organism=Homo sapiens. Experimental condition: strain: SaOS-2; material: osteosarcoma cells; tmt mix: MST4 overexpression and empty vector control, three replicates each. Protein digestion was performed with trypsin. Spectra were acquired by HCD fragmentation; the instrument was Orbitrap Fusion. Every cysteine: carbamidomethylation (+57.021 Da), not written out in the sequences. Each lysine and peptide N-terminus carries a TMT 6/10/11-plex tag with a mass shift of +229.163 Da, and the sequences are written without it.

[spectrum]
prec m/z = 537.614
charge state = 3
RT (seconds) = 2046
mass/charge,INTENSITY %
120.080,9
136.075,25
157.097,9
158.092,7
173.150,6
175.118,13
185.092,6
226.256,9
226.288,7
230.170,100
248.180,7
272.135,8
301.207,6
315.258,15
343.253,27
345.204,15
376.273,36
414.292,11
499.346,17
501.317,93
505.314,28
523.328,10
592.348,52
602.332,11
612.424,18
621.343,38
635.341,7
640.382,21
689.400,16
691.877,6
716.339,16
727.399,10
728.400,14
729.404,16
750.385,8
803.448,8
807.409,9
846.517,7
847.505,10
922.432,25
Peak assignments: 230.17 [intact tag]; 592.35 [y3]; 621.34 [b3]; 376.27 [y1]; 505.31 [y2]; 343.25 [b1]; 922.43 [b6]; 136.08 [Imm-Y]; 689.40 [y4]; 315.26 [a1]; 345.20 [y4++]; 807.41 [b5]; 750.39 [b4]
Ranking:
1. LYDEGDPSEK, 0.99
Chemical formula: C65[13C]8H113N13[15N]2O25; Monoisotopic mass: 1609.8241 Da; Explained intensity: 52%; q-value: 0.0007; Protein match: Nucleus accumbens-associated protein 1 (NACC1, Q96RE7); Location: 359-368; Taxon: Homo sapiens; Measured neutral mass: 1609.820 Da; Stretches of unproven order: Y2-D3